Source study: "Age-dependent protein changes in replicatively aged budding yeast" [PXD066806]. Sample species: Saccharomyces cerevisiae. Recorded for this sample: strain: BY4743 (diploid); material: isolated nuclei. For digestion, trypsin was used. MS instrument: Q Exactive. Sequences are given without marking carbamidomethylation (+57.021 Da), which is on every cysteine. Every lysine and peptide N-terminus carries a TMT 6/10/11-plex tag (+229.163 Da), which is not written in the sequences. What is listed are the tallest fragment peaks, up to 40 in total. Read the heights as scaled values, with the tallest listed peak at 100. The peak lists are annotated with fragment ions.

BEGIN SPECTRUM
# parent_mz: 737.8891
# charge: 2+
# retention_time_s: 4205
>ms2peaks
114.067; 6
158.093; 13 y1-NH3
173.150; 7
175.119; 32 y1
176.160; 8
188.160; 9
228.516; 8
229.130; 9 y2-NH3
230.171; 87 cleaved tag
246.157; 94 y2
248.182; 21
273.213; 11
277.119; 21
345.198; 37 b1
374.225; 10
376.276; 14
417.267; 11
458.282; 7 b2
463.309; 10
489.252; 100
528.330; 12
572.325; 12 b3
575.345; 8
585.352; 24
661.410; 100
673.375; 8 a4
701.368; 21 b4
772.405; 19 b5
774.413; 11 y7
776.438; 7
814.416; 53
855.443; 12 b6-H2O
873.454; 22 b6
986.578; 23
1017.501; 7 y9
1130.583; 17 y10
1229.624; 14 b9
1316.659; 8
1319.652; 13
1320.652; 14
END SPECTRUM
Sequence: DLNEATLQDAR [99%]
Mods: only the fixed ones | Molecular formula: C58[13C]4H104N17[15N]O23 | Error: +0.7 ppm | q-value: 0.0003 | Protein: Inhibitory regulator protein IRA2 (IRA2, P19158) | Residues: 1041-1051 | Measured neutral mass: 1473.764 Da | Order not fixed by the main ion series: L7-D9